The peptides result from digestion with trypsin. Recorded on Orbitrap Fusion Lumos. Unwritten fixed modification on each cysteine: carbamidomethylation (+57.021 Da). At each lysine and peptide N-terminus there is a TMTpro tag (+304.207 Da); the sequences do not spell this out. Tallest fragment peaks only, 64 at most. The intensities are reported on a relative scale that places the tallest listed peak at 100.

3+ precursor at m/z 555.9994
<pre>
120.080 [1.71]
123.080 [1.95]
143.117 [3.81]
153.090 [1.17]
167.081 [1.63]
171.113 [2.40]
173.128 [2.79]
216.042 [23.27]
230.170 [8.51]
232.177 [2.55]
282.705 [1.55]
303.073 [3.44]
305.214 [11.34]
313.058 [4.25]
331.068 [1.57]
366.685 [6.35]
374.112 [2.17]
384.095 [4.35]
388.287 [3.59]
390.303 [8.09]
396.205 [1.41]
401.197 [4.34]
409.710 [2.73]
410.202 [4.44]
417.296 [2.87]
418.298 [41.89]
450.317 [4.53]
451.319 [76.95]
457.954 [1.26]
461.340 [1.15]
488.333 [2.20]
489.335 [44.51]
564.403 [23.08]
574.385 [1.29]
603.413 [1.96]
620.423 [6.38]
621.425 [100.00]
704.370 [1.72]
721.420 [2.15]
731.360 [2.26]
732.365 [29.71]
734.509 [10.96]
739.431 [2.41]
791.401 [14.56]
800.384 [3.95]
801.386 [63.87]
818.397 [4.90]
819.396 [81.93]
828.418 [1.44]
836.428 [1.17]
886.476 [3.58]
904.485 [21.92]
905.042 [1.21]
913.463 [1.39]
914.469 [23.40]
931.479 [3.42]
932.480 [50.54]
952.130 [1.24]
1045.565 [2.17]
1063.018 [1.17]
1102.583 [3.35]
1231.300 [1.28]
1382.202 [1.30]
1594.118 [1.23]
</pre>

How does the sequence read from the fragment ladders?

Since the precursor at m/z 555.9994 has charge 3+, its neutral mass is 1664.976 Da.

y series, C-terminal residue first, counted from water plus a proton (19.018):
y1 451.319: +432.301 = K(+304.21)
y2 564.403: +113.084 = L/I
y3 621.425: +57.022 = G
y4 734.509: +113.084 = L/I
From the end of the y ladder to the whole peptide (MH+): 931.47 = an unresolved gap

b ions in order from the N-terminus, measured from a proton (1.007):
b1 418.298: +417.291 = L/I with the terminal +304.21
b2 489.335: +71.037 = A
b3 732.365: +243.030 = Y(+79.97)
b4 819.396: +87.031 = S
b5 932.480: +113.084 = L/I
b6 1045.565: +113.085 = L/I
b7 1102.583: +57.018 = G
Last b ion to whole peptide (MH+, less water): 545.39 = a gap that fits K(+304.21) + L/I (order open)

The matched peptide reads IAY(ph)SLLGLK and has a calculated mass of 1664.976 Da. These steps cannot tell L from I.

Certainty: 0.99
Fragment annotation:
143.117 → internal-LG-CO
171.113 → internal-LG
216.042 → imm Y(ph)
282.705 → y2++
303.073 → internal-Y(ph)S-CO
305.214 → cleaved tag
313.058 → internal-Y(ph)S-H2O
331.068 → internal-Y(ph)S
390.303 → a1
418.298 → b1
451.319 → y1
461.340 → a2
489.335 → b2
564.403 → y2
603.413 → y3-H2O
621.425 → y3
704.370 → a3
732.365 → b3
734.509 → y4
791.401 → a4
801.386 → b4-H2O
819.396 → b4
904.485 → a5
914.469 → b5-H2O
932.480 → b5
1045.565 → b6
1102.583 → b7